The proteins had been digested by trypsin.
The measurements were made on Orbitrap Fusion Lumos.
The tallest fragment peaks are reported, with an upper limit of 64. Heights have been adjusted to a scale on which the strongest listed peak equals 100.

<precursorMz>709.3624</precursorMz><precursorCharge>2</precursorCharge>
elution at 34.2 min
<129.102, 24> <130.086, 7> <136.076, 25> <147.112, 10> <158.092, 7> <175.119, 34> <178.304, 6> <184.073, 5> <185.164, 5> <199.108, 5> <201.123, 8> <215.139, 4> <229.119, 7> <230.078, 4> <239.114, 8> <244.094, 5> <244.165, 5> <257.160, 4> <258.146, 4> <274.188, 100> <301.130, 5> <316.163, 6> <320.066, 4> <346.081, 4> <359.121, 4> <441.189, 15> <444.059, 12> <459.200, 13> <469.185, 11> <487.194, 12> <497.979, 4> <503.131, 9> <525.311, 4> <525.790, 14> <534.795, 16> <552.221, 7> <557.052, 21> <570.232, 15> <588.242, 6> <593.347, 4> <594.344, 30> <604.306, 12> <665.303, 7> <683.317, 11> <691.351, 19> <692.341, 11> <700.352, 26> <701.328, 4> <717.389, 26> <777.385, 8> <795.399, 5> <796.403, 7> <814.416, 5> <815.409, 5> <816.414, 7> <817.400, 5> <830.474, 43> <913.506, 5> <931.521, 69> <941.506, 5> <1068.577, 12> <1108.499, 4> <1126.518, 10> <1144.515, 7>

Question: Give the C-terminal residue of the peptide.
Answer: The residue is arginine (R).

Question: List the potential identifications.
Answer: EGYHTLLNTDVR [probable]

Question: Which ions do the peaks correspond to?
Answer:
175.119 y1
274.188 y2
604.306 y5
717.389 y6
830.474 y7
931.521 y8
1068.577 y9
534.795 y9++
487.194 b4
588.242 b5
701.328 b6
814.416 b7
158.092 y1-NH3
257.160 y2-NH3
913.506 y8-H2O
525.790 y9-H2O++
469.185 b4-H2O
570.232 b5-H2O
683.317 b6-H2O
796.403 b7-H2O
1126.518 b10-H2O
459.200 a4
700.352 p-H2O++
215.139 internal TL
239.114 internal HT
301.130 internal YH
136.076 immonium Y

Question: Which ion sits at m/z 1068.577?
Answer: The ion at m/z 1068.577 is y9, corresponding to the last 9 residues (HTLLNTDVR), charge 1+.

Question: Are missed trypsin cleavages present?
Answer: No, none.

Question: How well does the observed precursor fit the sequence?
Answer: Calculated m/z 709.3571 implies an error of +7.4 ppm.

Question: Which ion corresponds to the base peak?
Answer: m/z 274.188 is due to y2, that is, the last 2 residues (VR), charge 1+.